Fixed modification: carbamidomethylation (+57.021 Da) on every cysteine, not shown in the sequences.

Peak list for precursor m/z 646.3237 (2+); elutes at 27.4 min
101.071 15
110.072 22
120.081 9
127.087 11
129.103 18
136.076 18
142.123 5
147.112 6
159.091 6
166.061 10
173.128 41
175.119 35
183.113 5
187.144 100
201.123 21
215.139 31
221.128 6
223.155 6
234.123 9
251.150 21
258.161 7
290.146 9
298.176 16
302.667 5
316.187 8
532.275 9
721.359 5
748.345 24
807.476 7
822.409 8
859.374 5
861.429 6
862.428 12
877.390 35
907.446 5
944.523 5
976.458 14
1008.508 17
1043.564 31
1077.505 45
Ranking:
* TITVESEIEDR (very strong)
Elemental formula: C53H90N14O23
Calculated mass: 1290.6303 Da
Precursor error: +2.0 ppm
Share of listed intensity explained: 60%
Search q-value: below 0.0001
From protein: Lamin dm0 (EmuJ_000973500, A0A068YB74)
Protein positions: 242-252
Precursor neutral mass: 1290.633 Da
Interpreted peaks:
173.128 TV-CO internal
175.119 y1
183.113 TV-H2O internal
187.144 a2
201.123 TV internal
215.139 b2
290.146 y2
298.176 b3-H2O
316.187 b3
532.275 y4
748.345 y6
859.374 y7-H2O
877.390 y7
976.458 y8
1077.505 y9

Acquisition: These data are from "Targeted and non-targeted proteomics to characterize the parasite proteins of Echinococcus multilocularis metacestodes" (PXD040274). This sample is of Echinococcus multilocularis origin. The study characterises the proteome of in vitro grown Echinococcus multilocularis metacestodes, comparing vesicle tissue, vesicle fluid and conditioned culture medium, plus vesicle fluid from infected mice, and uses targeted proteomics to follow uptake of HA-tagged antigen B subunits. Recorded for this sample: material: metacestode vesicle tissue; method: nanoLC C18, Q Exactive, data-dependent label-free. Digested with trypsin. The data were collected using HCD fragmentation.